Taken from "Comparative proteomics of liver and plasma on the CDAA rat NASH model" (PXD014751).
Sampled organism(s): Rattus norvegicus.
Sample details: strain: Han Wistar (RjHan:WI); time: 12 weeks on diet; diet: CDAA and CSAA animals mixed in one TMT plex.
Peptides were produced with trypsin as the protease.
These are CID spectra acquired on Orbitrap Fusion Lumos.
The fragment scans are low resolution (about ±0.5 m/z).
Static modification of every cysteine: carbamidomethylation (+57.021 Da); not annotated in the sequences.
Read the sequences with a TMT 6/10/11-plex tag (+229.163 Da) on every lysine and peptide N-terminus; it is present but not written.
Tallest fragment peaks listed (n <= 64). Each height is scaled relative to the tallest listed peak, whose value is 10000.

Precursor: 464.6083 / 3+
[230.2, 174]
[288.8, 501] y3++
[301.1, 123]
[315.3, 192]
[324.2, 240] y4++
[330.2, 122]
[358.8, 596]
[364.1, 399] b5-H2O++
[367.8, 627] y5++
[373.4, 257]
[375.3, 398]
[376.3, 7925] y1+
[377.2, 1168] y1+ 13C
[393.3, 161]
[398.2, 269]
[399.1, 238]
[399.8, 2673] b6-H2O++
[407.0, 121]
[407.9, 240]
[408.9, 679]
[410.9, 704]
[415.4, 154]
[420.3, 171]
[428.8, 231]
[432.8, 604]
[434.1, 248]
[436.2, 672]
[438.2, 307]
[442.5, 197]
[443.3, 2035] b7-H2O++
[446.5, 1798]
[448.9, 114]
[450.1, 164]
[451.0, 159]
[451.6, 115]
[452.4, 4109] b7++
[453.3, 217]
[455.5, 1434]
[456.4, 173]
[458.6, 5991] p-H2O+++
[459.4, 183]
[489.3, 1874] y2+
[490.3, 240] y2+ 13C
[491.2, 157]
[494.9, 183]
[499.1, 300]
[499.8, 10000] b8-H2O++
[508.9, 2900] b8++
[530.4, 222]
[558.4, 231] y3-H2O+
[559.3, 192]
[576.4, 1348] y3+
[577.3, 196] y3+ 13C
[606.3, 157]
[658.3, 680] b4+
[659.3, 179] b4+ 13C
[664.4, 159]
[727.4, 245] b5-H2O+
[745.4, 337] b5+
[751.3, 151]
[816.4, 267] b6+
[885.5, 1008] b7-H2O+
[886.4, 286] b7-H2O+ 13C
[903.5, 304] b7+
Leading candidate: EEAVSASLK
Reliability: 0.99
Other candidates: none close
Precursor error: -3.1 ppm
Share of listed intensity explained: 78%
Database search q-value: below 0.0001
Source protein: Lumican (Lum, P51886)
Location: 173-181
Precursor neutral mass: 1390.803 Da